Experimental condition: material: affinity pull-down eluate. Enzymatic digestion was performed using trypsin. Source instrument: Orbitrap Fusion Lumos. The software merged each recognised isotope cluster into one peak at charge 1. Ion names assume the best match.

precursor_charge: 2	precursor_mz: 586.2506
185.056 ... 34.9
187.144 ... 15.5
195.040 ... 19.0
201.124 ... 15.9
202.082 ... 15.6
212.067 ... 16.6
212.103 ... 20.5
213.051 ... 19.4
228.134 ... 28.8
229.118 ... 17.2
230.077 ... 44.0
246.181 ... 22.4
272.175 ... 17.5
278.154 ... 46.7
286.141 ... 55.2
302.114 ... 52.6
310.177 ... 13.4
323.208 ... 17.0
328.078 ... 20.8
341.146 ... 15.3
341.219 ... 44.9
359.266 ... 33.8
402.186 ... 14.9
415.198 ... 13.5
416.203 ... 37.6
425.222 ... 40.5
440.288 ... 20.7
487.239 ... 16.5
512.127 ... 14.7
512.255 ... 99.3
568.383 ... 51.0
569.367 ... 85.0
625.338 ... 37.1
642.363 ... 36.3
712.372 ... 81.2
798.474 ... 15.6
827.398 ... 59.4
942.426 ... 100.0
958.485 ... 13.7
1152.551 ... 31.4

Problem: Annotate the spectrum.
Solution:
y2	278.154
y3	425.222
y4	512.255
y5	625.338
y6	712.372
y7	827.398
y8	942.426
b2	230.077
b2-H2O	212.067
b2-NH3	213.051
b3-NH3	328.078
a2	202.082
int SI	201.124

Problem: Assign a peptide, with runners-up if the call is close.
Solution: DNDDSISFMK
Confidence: secure, 99%
Alternatives: none found